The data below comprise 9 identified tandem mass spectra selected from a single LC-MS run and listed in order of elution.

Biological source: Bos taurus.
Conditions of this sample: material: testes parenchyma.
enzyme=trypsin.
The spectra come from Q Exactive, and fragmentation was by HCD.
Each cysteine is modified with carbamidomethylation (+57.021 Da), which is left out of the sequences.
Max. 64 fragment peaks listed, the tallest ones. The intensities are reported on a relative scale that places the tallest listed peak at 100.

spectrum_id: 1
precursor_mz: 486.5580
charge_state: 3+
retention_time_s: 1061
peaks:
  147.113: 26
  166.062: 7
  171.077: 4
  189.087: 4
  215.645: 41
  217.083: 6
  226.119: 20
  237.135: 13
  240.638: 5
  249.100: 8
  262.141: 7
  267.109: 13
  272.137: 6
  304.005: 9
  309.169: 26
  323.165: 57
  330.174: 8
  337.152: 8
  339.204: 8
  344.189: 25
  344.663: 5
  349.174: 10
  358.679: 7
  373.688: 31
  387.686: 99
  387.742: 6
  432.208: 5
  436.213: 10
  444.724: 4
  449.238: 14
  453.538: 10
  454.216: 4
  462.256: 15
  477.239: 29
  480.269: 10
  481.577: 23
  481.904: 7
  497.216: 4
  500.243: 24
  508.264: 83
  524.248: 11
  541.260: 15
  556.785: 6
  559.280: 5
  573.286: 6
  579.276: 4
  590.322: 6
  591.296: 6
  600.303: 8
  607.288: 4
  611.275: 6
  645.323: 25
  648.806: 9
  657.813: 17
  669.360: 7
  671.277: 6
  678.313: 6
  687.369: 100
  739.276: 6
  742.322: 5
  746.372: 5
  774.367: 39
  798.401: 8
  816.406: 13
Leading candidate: VHVEHNAM[Oxidation]EGYR
Assignment confidence: 90%
Other candidates: none in contention
Monoisotopic mass: 1456.6517 Da
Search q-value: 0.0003
Precursor neutral mass: 1456.652 Da
Identified fragments:
ion	m/z
y4	524.248
y5	671.277
y6	742.322
y8^2	497.216
y10^2	611.275
y11^3	453.538
b2	237.135
b6^2	358.679
y5-CH4SO	607.288
y10-CH4SO^2	579.276

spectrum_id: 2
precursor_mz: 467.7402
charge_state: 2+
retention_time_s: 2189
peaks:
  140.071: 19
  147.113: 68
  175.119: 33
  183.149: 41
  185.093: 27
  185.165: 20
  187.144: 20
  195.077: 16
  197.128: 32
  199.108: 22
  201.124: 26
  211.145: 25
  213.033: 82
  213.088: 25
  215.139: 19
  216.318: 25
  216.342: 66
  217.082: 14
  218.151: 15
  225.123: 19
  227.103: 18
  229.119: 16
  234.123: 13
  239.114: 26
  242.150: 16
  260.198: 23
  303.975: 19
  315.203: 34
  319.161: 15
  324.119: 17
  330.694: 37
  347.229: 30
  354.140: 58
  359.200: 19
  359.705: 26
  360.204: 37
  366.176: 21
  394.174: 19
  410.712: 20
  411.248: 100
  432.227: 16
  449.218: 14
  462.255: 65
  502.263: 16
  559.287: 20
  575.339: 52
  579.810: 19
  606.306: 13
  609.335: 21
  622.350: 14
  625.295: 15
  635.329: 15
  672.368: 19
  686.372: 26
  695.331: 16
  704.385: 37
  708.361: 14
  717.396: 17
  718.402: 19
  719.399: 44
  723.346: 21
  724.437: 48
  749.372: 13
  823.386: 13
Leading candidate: ETELDSLK
Assignment confidence: 95%
Other candidates: none in contention
Monoisotopic mass: 933.4655 Da
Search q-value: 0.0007
From protein: Tax1-binding protein 1 homolog (TAX1BP1, Q2KJE0)
Precursor neutral mass: 933.466 Da
Identified fragments:
ion	m/z
y1	147.113
y2	260.198
y3	347.229
y4	462.255
y5	575.339
y6	704.385
y6-H2O	686.372
b2-H2O	213.088

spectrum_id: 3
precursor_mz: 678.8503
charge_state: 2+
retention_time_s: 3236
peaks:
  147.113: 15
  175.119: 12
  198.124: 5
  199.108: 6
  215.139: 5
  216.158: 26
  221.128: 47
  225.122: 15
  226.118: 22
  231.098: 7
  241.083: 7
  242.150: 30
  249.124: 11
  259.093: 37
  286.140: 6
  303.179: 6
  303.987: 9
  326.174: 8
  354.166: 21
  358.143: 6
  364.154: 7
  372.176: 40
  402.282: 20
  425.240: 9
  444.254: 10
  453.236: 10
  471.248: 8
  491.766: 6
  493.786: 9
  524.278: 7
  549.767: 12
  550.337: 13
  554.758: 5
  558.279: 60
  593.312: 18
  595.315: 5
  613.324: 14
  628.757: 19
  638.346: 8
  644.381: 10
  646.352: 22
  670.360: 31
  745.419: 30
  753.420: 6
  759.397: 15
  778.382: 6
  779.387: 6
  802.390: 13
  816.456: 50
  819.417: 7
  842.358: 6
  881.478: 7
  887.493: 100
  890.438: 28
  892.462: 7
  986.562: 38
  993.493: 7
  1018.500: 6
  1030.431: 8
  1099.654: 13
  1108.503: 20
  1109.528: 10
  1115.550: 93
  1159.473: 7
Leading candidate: IQPQMDLVEQR
Assignment confidence: 99%
Other candidates: none in contention
Monoisotopic mass: 1355.6867 Da
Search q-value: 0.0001
From protein: protein-ribulosamine 3-kinase (FN3KRP, Q0P592)
Precursor neutral mass: 1355.686 Da
Identified fragments:
ion	m/z
y1	175.119
y2	303.179
y5	644.381
y6	759.397
y7	890.438
y8	1018.500
y9	1115.550
y9^2	558.279
b2	242.150
y9-NH3^2	549.767
b2-NH3	225.122

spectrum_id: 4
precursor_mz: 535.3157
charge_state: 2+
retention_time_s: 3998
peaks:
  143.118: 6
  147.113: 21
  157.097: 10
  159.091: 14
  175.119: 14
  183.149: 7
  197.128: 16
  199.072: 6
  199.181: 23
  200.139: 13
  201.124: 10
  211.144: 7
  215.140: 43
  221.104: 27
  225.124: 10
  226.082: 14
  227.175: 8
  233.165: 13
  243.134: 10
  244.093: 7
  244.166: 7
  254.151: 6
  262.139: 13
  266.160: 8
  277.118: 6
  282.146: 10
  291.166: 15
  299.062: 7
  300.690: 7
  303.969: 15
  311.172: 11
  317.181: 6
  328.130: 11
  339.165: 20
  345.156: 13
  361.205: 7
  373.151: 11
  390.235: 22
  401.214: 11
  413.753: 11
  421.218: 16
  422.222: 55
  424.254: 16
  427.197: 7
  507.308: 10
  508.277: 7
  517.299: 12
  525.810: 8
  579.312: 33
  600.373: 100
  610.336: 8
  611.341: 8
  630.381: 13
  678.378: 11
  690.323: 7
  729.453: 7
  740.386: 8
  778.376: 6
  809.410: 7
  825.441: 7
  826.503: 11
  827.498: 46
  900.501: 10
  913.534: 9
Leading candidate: GVSPVLAAIDK
Assignment confidence: 90%
Other candidates: none in contention
Monoisotopic mass: 1068.6179 Da
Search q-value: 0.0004
From protein: Zinc finger protein 414 (ZNF414, Q32KV8)
Precursor neutral mass: 1068.617 Da
Identified fragments:
ion	m/z
y1	147.113
y2	262.139
y5	517.299
y6	630.381
y7	729.453
y8	826.503
y8^2	413.753
y9	913.534
b2	157.097
Probably mixed in: ELGGIPIVGSK, 2+, precursor 535.32. Ions: b2 243.134, y3 291.166, y4 390.235, y6 600.373, y9 827.498

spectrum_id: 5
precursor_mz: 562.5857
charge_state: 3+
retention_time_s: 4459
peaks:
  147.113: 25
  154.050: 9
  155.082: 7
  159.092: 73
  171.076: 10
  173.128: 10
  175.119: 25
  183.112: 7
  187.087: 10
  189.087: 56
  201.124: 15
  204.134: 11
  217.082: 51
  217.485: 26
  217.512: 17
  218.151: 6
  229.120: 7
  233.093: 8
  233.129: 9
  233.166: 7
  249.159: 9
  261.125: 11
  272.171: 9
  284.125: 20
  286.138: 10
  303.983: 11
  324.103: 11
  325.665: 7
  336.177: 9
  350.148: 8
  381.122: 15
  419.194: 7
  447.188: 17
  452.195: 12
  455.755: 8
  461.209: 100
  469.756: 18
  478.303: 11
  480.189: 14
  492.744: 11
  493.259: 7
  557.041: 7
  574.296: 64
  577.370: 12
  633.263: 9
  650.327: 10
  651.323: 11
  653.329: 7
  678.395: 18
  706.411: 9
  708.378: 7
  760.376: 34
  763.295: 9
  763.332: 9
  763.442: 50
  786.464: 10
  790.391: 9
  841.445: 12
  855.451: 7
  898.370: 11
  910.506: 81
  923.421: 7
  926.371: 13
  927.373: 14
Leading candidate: YCGVPGEYWLGNDR
Assignment confidence: 99%
Other candidates: none in contention
Monoisotopic mass: 1684.7304 Da
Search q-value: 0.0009
From protein: Fibrinogen beta chain (FGB, P02676)
Precursor neutral mass: 1684.735 Da
Identified fragments:
ion	m/z
y1	175.119
y4	461.209
y5	574.296
y6	760.376
y7	923.421
b2	324.103
b3	381.122
b4	480.189
b7	763.295
b8	926.371
a4	452.195
a8	898.370
PGE internal	284.125
PGEY internal	447.188
PGEYW internal	633.263
imm. W	159.092
b8+i	927.373

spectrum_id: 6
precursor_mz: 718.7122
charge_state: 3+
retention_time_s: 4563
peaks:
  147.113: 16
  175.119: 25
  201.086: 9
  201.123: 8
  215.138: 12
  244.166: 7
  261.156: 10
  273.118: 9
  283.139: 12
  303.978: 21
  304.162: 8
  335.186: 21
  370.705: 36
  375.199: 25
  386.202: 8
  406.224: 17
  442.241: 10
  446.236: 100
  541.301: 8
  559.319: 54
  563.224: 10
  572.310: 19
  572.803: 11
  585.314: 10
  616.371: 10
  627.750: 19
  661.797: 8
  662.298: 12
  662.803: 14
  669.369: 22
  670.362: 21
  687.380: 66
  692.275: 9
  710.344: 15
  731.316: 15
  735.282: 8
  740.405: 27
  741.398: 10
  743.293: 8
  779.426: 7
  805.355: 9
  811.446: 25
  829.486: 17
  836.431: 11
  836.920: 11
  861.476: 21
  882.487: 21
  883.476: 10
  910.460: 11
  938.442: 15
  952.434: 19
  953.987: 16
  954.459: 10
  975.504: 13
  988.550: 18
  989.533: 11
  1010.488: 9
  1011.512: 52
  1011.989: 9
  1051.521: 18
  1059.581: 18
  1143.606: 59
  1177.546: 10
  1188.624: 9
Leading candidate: RGDLVQAAAEPANPFVLEEK
Assignment confidence: 99%
Other candidates: none in contention
Monoisotopic mass: 2153.1117 Da
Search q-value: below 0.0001
From protein: Apoptosis and caspase activation inhibitor (AVEN, E1BMD5)
Precursor neutral mass: 2153.115 Da
Identified fragments:
ion	m/z
y1	147.113
y7	861.476
y8	975.504
y10	1143.606
y10^2	572.310
b4	442.241
b5	541.301
b6	669.369
b6^2	335.186
b7	740.405
b7^2	370.705
b8	811.446
b8^2	406.224
b9	882.487
b10	1011.512
PAN internal	283.139

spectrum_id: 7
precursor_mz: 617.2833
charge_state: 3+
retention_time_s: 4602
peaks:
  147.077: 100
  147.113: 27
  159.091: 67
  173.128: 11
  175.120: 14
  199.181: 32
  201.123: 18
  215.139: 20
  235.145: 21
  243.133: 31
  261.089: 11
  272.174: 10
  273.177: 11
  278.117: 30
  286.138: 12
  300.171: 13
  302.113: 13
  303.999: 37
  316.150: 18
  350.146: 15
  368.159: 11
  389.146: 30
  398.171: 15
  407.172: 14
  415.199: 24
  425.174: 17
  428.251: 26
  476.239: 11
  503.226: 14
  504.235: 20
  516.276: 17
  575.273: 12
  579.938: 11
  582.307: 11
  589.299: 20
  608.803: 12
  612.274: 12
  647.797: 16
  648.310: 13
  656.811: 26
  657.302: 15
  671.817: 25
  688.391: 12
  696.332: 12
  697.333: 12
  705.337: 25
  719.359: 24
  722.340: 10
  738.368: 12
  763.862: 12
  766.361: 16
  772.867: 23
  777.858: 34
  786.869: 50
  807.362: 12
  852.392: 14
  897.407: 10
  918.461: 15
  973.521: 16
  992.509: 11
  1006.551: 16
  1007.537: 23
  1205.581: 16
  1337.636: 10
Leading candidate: ETHGPLGDWRYPYMQ
Assignment confidence: 99%
Other candidates: none in contention
Monoisotopic mass: 1848.8254 Da
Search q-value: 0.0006
From protein: Delta-1-pyrroline-5-carboxylate dehydrogenase, mitochondrial (ALDH4A1, A7YWE4)
Precursor neutral mass: 1848.828 Da
Identified fragments:
ion	m/z
y1	147.077
y2	278.117
b3	368.159
b4	425.174
b8	807.362
b10^2	575.273
b11^2	656.811
b12^2	705.337
b13^2	786.869
b14^2	852.392
y2-NH3	261.089
b3-H2O	350.146
b4-H2O	407.172
b11-H2O^2	647.797
b12-H2O^2	696.332
b13-H2O^2	777.858
imm. W	159.091

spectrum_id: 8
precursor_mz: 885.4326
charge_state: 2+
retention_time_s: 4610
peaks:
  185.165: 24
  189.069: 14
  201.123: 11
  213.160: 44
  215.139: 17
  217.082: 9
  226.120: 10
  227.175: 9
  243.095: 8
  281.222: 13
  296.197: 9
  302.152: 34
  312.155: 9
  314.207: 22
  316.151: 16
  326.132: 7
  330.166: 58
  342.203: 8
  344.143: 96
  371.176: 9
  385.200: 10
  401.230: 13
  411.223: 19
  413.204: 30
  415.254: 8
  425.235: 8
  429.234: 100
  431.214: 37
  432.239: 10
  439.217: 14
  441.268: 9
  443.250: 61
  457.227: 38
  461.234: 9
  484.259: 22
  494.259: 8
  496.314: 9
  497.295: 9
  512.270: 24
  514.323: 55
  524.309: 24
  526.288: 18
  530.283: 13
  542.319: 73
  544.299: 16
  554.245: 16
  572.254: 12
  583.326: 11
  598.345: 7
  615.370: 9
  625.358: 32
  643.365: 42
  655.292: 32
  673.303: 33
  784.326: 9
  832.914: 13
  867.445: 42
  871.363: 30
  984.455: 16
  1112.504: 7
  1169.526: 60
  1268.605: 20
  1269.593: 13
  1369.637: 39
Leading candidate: GMLVTVGQLSCYDQAK
Assignment confidence: 99%
Other candidates: none in contention
Monoisotopic mass: 1768.8488 Da
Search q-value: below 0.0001
From protein: Mitochondrial dicarboxylate carrier (SLC25A10, A0AAA9TQD3)
Precursor neutral mass: 1768.851 Da
Identified fragments:
ion	m/z
y4	461.234
y6	784.326
y7	871.363
y8	984.455
y9	1112.504
y10	1169.526
y11	1268.605
y12	1369.637
b2	189.069
b3	302.152
y2-NH3	201.123
b5-H2O	484.259
b6-H2O	583.326

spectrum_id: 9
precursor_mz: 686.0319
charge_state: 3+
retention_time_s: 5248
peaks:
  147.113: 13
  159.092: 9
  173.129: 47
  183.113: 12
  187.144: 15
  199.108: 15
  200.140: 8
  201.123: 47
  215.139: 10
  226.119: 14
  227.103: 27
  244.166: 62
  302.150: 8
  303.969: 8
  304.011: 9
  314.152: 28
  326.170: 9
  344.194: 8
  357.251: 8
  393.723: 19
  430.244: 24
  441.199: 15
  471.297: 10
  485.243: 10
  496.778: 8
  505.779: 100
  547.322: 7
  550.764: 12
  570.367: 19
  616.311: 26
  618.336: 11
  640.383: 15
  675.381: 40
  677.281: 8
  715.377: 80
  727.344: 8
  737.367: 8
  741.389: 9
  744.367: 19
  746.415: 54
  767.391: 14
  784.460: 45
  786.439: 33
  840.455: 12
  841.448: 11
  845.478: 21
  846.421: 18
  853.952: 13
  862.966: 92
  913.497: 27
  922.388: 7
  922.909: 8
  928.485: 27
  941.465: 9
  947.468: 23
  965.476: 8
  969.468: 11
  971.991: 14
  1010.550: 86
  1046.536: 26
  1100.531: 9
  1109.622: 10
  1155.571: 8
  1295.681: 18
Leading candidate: ISMPGFKGEVPEVDVNLPK
Assignment confidence: 99%
Other candidates: none in contention
Monoisotopic mass: 2055.0711 Da
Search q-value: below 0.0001
From protein: AHNAK nucleoprotein (AHNAK, A0A3Q1NE82)
Precursor neutral mass: 2055.074 Da
Identified fragments:
ion	m/z
y1	147.113
y2	244.166
y3	357.251
y4	471.297
y5	570.367
y7	784.460
y8	913.497
y9	1010.550
y9^2	505.779
y10	1109.622
y12	1295.681
y16^2	862.966
y17^2	928.485
y18^2	971.991
b2	201.123
b9	947.468
b10	1046.536
y9-H2O^2	496.778
y16-H2O^2	853.952
b2-H2O	183.113
b3-H2O	314.152
b7-NH3	744.367
a2	173.129
PE-CO internal	199.108
PE internal	227.103
PGF internal	302.150
EVP internal	326.170
PGFK internal	430.244
PEVD internal	441.199
PGFKGE internal	616.311